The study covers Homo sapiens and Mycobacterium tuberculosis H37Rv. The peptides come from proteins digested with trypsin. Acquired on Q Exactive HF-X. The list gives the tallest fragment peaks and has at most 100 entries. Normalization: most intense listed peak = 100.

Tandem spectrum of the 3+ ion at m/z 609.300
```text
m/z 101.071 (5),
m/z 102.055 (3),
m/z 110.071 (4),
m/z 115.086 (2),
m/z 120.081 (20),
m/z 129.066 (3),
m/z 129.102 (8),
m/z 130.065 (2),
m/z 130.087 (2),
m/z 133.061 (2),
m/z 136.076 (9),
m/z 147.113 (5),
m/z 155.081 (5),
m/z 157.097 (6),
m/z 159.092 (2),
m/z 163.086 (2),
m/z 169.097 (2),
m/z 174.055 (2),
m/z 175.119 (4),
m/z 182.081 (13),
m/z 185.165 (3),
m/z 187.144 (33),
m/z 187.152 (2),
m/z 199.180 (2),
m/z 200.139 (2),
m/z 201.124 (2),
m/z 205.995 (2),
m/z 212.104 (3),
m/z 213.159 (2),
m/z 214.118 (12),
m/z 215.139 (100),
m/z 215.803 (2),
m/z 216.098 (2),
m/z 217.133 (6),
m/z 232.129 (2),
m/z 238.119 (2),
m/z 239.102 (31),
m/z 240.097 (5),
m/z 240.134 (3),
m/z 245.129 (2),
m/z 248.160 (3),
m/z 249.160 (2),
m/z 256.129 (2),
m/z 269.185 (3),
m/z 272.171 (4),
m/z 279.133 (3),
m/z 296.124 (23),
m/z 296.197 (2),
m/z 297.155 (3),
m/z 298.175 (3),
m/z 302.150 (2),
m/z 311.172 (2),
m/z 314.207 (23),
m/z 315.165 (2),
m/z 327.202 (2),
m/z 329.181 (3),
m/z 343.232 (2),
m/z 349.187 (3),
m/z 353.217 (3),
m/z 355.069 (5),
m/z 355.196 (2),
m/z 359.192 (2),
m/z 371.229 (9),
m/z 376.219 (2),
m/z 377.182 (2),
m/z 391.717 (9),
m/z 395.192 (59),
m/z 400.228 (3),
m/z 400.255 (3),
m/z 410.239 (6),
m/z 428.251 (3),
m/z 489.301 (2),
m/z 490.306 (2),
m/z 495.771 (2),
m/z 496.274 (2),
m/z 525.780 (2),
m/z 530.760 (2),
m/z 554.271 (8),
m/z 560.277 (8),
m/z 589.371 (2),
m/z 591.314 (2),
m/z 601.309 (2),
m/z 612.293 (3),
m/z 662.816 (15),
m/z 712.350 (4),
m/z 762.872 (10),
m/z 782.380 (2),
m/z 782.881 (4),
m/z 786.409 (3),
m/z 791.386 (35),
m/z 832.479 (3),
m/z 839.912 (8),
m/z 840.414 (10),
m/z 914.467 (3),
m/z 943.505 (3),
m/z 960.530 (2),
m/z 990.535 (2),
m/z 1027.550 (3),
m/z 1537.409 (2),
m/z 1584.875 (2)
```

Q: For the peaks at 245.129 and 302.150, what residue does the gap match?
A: The spacing comes out at 57.021. That corresponds to glycine (G), residue mass 57.021.

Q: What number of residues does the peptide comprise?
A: 15 residues in total.

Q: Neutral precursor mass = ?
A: Neutral mass = 3 × (m/z − 1.00728) = 1824.878 Da.

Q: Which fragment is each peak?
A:
791.39: y13²⁺
120.08: immonium F
662.82: y10²⁺
762.87: y12²⁺
840.41: y14²⁺ isotope
136.08: immonium Y
391.72: y6²⁺
560.28: y14³⁺
839.91: y14²⁺
217.13: a2
101.07: immonium Q
712.35: y11²⁺
782.88: y13-H2O²⁺ isotope
175.12: y1
272.17: y2
400.23: y3
102.06: immonium E
612.29: y9²⁺
256.13: internal-PGT
782.38: y13-H2O²⁺
238.12: internal-PGT-H2O
302.15: b3
359.19: internal-GTVT
355.20: internal-PGTV
530.76: y8²⁺
245.13: b2

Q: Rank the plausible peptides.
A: FPGTVTYYDRPEQPR
Conf.: very strong